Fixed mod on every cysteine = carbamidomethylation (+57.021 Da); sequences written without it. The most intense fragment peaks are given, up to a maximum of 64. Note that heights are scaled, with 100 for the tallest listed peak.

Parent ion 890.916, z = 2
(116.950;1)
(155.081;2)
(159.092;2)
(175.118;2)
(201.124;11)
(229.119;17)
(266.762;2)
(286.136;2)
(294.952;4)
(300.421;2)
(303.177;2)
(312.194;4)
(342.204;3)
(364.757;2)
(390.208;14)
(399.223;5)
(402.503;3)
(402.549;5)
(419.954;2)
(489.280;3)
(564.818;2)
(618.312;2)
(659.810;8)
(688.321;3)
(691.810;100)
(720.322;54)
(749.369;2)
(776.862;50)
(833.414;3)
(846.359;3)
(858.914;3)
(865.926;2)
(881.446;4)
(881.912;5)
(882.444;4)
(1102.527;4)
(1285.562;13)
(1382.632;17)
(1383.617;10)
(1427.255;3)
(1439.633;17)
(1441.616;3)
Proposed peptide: DILGPPM[Oxidation]YEMEVSQR - probable, 90%; or DILGPPMYEM[Oxidation]EVSQR - unlikely, 10%
These differ only in where the modification sits.
PTMs: oxidation on M7; Chemical formula: C76H121N19O26S2; Theoretical neutral mass: 1779.8172 Da; Matched intensity: 84%; Protein match: Lon protease homolog 2, peroxisomal (LONP2, Q86WA8); Species: Homo sapiens; Order not fixed by the main ion series: P6-E9
Identified fragments (top candidate):
internal GP 155.081
y1 175.118
a2 201.124
b2 229.119
y2 303.177
b3 342.204
y3 390.208
b4 399.223
y4 489.280
y5 618.312
y11-CH4SO++ 659.810
y12-CH4SO++ 688.321
y11++ 691.810
y12++ 720.322
y6 749.369
y13++ 776.862
y14++ 833.414
precursor-CH4SO++ 858.914
precursor-H2O++ 881.912
y10 1285.562
y11 1382.632
y12 1439.633

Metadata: Biological source: Homo sapiens. The enzyme used for digestion was trypsin. Acquired with HCD fragmentation.